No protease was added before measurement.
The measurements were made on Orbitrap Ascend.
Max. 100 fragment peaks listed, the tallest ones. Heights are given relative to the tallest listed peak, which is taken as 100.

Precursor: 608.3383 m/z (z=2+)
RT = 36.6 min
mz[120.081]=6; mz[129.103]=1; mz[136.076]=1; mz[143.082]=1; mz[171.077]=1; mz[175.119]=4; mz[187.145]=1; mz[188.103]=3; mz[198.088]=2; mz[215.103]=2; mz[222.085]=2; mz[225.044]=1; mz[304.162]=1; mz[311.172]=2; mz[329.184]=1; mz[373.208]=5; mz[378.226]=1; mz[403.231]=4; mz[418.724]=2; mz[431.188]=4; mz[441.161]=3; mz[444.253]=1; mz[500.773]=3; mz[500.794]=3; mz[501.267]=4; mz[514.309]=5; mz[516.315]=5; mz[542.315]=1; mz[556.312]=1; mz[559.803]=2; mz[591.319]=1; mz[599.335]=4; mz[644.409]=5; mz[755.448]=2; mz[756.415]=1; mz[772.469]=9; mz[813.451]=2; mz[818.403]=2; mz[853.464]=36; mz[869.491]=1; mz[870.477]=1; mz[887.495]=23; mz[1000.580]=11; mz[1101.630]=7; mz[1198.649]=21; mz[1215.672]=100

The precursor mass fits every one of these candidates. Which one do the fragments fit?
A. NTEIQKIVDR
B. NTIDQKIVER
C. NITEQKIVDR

B fits best.

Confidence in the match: 99%
Peak assignments: 175.119 = y1, 188.103 = a2, 198.088 = b2-H2O, 304.162 = y2, 311.172 = b3-H2O, 329.184 = b3, 378.226 = y6-NH3++, 403.231 = y3, 444.253 = y7++, 500.794 = y8++, 516.315 = y4, 542.315 = y9-H2O++, 599.335 = parent-H2O++, 644.409 = y5, 755.448 = y6-NH3, 772.469 = y6, 813.451 = b7, 869.491 = y7-H2O, 870.477 = y7-NH3, 887.495 = y7, 1000.580 = y8, 1101.630 = y9, 1215.672 = parent